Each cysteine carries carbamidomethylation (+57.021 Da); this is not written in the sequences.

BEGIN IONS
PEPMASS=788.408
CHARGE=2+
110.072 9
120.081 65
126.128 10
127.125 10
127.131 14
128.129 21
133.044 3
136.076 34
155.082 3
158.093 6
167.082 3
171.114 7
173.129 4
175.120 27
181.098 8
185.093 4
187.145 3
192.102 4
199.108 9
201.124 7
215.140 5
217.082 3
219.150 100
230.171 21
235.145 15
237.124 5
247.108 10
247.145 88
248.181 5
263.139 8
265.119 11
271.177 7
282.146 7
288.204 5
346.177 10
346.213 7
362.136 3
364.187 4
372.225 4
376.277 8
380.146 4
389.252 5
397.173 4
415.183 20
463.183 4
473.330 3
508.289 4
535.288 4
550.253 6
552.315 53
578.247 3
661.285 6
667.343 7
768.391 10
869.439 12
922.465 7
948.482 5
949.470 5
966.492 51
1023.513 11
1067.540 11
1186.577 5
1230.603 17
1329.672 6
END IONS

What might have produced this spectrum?
VFVYTPTTN[Deamidated]YTLR
Confidence: confident, 99%

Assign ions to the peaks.
Imm-F 120.081 | Imm-Y 136.076 | y1-NH3+ 158.093 | internal TP-CO 171.114 | y1+ 175.120 | internal TP-H2O 181.098 | internal TL-CO 187.145 | internal TP 199.108 | internal TL 215.140 | internal TN[Deamidated] 217.082 | a2+ 219.150 | internal VY-CO 235.145 | internal YT-CO 237.124 | internal YT-H2O 247.108 | b2+ 247.145 | internal VY 263.139 | internal YT 265.119 | y2-NH3+ 271.177 | y2+ 288.204 | internal VYT-H2O 346.177 | b3+ 346.213 | internal TN[Deamidated]Y-H2O 362.136 | internal VYT 364.187 | y3-NH3+ 372.225 | internal TN[Deamidated]Y 380.146 | y3+ 389.252 | internal PTTN[Deamidated] 415.183 | y4-NH3+ 535.288 | y4+ 552.315 | internal PTTN[Deamidated]Y 578.247 | y5+ 667.343 | y6+ 768.391 | y7+ 869.439 | y8-H2O+ 948.482 | y8-NH3+ 949.470 | y8+ 966.492 | y9+ 1067.540 | y10+ 1230.603 | y11+ 1329.672

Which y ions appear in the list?
y1, y2, y3, y4, y5, y6, y7, y8, y9, y10 and y11.

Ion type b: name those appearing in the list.
b2 and b3.

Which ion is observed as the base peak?
That's a2+ at m/z 219.150, in other words the first 2 residues (VF), charge 1+, minus CO.